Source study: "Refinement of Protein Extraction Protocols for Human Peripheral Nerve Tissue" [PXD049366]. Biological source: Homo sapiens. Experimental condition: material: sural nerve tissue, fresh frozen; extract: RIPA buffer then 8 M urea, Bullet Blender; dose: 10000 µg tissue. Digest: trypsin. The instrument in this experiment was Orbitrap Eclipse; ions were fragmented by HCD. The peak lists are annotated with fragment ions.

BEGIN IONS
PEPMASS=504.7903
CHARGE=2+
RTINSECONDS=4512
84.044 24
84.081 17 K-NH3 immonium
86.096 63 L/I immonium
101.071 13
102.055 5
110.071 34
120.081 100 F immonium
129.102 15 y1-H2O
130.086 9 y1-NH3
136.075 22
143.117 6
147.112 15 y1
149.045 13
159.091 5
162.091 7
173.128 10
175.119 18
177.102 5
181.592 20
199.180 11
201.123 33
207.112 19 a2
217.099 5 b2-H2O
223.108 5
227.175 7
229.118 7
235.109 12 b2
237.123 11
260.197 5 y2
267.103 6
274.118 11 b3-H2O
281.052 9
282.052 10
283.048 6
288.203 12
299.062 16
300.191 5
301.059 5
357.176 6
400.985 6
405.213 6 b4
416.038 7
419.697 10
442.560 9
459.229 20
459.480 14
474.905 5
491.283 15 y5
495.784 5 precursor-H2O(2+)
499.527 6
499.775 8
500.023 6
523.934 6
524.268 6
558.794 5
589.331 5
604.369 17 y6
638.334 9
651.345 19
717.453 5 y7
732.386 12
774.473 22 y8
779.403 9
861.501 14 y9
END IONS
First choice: FSGLLSGSIK
Certainty: 0.99
Not ruled out: none in contention
Modified residues: none
Chemical formula: C46H77N11O14
Monoisotopic mass: 1007.5651 Da
Mass error: +0.9 ppm
Bond coverage: 7 of 9
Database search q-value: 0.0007
Protein match: Tensin-1 (TNS1, Q9HBL0)
Protein positions: 294-303
Taxon: Homo sapiens
Precursor neutral mass: 1007.566 Da
Termini: one end was not made by the enzyme
Stretches of unproven order: S6-S8